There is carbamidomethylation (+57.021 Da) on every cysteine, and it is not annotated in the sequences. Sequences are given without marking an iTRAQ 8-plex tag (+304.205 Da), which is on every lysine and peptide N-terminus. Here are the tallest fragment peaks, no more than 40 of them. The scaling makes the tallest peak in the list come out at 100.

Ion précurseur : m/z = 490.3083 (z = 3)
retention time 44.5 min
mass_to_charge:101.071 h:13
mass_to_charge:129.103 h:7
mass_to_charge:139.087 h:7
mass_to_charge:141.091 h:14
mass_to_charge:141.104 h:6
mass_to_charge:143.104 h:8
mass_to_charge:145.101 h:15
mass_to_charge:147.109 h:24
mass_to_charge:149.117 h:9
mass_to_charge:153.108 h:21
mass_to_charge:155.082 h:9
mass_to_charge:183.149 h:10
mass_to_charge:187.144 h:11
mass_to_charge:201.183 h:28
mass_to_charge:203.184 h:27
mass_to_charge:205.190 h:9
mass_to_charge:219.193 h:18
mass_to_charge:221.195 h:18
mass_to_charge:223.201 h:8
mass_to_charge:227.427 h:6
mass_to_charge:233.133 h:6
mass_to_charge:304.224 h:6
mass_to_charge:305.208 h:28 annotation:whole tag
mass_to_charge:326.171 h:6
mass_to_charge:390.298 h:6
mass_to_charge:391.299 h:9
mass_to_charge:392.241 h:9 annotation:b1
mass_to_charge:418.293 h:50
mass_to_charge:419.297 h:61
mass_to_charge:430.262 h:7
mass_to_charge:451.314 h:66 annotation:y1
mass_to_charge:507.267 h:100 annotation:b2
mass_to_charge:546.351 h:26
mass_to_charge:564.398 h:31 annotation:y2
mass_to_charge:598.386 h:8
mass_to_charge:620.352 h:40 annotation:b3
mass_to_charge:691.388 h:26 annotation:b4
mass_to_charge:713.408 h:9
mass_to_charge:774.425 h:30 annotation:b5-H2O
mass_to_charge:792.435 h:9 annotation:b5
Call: SDIATLLK, probability 99%
Explained intensity: 42% | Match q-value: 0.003 | Observed mass: 1467.903 Da

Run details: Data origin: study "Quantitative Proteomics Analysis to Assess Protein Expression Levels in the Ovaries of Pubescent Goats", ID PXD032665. This sample is of Capra hircus origin. Experimental condition: strain: Anhui white goat; material: ovary; itraq mix: prepubertal and pubertal ovaries. Digestion enzyme: trypsin. The spectra were recorded on Q Exactive HF.